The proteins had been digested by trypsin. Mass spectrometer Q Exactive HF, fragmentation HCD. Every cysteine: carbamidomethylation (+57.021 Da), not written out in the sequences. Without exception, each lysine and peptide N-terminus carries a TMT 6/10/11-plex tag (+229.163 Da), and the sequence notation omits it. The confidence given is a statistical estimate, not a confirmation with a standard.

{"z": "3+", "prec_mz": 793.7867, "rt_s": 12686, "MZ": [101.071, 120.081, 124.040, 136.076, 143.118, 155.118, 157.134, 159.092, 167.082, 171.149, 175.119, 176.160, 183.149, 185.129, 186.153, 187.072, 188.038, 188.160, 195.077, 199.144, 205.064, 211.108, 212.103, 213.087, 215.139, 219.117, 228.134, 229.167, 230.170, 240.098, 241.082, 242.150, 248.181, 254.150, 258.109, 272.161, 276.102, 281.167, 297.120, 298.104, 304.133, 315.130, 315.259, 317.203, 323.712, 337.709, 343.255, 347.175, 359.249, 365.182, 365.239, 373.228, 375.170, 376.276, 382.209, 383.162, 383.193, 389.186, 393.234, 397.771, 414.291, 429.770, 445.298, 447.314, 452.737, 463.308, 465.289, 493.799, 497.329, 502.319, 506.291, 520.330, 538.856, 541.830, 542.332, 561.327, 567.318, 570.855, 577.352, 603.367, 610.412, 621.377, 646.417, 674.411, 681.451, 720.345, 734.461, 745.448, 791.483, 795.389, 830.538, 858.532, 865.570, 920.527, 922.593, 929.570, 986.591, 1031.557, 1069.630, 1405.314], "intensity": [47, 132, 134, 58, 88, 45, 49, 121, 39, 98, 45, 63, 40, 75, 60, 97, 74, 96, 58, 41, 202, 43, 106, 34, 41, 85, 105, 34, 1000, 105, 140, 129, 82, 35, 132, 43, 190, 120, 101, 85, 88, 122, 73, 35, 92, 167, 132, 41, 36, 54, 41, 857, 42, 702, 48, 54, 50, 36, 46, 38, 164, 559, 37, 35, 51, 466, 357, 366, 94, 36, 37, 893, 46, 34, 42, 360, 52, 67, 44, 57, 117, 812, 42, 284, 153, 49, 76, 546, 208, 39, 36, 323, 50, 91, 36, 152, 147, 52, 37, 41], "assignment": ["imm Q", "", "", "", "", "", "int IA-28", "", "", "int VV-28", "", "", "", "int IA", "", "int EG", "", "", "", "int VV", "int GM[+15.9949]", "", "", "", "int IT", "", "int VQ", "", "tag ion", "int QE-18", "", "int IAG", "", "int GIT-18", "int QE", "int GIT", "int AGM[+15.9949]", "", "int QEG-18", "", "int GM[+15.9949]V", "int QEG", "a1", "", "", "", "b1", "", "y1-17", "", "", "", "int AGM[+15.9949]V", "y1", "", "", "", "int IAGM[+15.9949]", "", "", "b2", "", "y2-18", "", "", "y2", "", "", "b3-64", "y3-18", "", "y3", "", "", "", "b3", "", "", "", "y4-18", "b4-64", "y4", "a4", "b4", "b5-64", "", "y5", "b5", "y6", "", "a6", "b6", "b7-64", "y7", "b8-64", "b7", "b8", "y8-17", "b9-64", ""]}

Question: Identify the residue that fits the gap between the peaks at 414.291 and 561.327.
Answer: They sit 147.036 apart, and that matches methionine (M) with oxidation (residue mass 147.035).

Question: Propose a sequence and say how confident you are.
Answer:
  LAM[+15.9949]IAIAGM[+15.9949]VVQEGITGSK	firm, 99%

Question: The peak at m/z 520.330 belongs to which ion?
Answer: m/z 520.330 is labelled y3, which refers to the last 3 residues (GSK), charge 1+.

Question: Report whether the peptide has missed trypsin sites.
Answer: It has none.

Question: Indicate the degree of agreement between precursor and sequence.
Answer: Referenced to the computed m/z of 793.7846, the error is +2.7 ppm.